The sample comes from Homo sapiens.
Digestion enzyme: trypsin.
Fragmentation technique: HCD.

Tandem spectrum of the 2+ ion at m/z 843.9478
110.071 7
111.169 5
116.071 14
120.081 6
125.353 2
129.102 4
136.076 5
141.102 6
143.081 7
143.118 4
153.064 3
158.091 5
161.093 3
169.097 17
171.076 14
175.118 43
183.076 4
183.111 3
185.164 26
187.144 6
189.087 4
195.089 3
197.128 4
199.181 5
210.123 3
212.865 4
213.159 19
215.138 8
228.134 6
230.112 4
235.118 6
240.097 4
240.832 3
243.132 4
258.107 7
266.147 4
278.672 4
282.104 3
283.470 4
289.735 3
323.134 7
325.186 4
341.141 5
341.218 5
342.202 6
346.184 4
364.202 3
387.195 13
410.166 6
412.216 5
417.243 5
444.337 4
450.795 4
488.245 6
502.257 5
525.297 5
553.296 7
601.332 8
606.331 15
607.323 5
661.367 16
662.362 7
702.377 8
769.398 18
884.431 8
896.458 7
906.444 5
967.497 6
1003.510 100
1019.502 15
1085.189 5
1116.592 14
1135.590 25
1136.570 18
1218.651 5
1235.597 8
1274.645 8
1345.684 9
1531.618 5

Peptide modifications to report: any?
No reportable modification.

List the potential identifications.
- VLEAGTLPHYFLNGR	99%

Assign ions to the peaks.
ion	m/z
immonium H	110.07
immonium F	120.08
immonium Y	136.08
y1-NH3	158.09
y1	175.12
a2	185.16
int(TL-CO)	187.14
int(TL-H2O)	197.13
b2	213.16
int(TL)	215.14
int(LN)	228.13
int(AGT)	230.11
int(PH)	235.12
int(EAG-H2O)	240.10
int(LE)	243.13
int(EAG)	258.11
b3	342.20
y3	346.18
y8^2	502.26
b6-H2O	553.30
y5	606.33
b12-H2O^2	662.36
y6	769.40
y7	906.44
y8	1003.51
y9	1116.59
y11	1274.65
y12	1345.68

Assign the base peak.
The peak at m/z 1003.510 is y8: the last 8 residues (PHYFLNGR), charge 1+.

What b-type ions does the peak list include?
b2 and b3.

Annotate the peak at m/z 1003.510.
Ion y8 is the peak at m/z 1003.510: the last 8 residues (PHYFLNGR), charge 1+.